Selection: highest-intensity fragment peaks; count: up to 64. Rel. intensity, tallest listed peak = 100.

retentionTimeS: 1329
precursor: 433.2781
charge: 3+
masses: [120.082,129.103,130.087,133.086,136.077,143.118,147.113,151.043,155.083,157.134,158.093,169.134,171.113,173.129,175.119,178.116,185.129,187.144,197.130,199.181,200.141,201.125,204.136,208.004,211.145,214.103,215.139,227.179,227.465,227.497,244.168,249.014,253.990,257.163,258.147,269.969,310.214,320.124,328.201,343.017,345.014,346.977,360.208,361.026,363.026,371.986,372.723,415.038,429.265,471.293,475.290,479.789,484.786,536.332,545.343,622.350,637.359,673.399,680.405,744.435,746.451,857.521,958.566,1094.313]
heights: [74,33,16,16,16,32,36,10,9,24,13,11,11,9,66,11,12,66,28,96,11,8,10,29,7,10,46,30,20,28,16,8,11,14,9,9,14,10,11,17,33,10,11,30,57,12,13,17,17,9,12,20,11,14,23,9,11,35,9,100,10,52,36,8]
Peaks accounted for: y1+ +R (175.119), y4+ +ELK (545.343), y5+ +Q (673.399), y6+ +A (744.435), y6++ (372.723), y7+ +L (857.521), y7++ (429.265), y8+ +T (958.566), y8++ (479.789), y9++ +L (536.332), b2+ +II (227.179), y1-NH3+ (158.093), y3-NH3++ (200.141), y5-H2O++ (328.201), a2+ (199.181)
Sequence: IILTLAQELKR 99%
Modified residues: none
Molecular formula: C59H108N16O16
Precursor mass error: -0.3 ppm
Explained intensity: 37%
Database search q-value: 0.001
Order not shown by the fragments: E8-K10

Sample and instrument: The sample was digested using trypsin. MS instrument: Q Exactive HF | fragmentation: HCD.